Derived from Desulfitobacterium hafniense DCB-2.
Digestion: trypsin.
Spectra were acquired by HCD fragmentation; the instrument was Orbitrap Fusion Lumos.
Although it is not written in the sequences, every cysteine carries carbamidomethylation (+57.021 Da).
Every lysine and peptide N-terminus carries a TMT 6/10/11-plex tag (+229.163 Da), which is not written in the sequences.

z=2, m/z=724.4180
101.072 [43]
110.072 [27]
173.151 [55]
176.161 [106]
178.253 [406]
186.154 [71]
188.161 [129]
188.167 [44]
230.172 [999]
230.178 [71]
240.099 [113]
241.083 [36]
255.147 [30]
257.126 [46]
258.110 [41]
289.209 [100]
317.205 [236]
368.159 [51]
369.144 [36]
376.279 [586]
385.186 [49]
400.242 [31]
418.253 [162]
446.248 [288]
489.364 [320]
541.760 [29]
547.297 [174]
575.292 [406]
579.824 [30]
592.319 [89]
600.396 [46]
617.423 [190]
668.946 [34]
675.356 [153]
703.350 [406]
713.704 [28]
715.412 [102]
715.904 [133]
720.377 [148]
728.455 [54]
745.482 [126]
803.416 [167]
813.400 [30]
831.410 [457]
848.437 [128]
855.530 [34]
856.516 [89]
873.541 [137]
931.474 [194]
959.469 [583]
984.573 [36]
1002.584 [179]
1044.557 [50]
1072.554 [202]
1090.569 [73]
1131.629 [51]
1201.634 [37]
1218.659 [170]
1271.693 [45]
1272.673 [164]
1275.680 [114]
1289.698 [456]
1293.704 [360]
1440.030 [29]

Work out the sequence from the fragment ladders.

Precursor m/z 724.4180, charge 2+, neutral mass 1446.821 Da.

y ladder (C-terminus first), start = water + proton (19.018):
y1 376.279: +357.261 = K(+229.16)
y2 489.364: +113.085 = L/I
y3 617.423: +128.059 = Q
y4 745.482: +128.059 = Q
y5 873.541: +128.059 = Q
y6 1002.584: +129.043 = E
y7 1131.629: +129.045 = E
Gap from the last y ion to MH+: 316.20 = S with the terminal +229.16

b ions: N-terminus first, starting mass one proton (1.007):
b1 317.205: +316.198 = S with the terminal +229.16
b2 446.248: +129.043 = E
b3 575.292: +129.044 = E
b4 703.350: +128.058 = Q
b5 831.410: +128.060 = Q
b6 959.469: +128.059 = Q
b7 1072.554: +113.085 = L/I
Subtract the last b ion from the whole peptide (MH+, less water): 357.26 = K(+229.16)

This spectrum was matched to SEEQQQLK, which has a computed mass of 1446.808 Da. These steps cannot tell L from I.

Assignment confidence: high
Labelled peaks: y1 (376.279) | y2 (489.364) | y3 (617.423) | y4 (745.482) | y5 (873.541) | y6 (1002.584) | y7 (1131.629) | b1 (317.205) | b2 (446.248) | b3 (575.292) | b4 (703.350) | b5 (831.410) | b6 (959.469) | b7 (1072.554) | y3-NH3 (600.396) | y4-NH3 (728.455) | y5-NH3 (856.516) | y6-H2O (984.573) | b5-H2O (813.400) | a1 (289.209) | a2 (418.253) | a3 (547.297) | a4 (675.356) | a5 (803.416) | a6 (931.474) | a7 (1044.557) | parent-H2O^2 (715.412) | parent-NH3^2 (715.904) | int. EQ-H2O (240.099) | int. QQ (257.126) | int. EQ (258.110) | int. QQQ (385.186) | imm(Q) (101.072) | cleaved tag (230.172)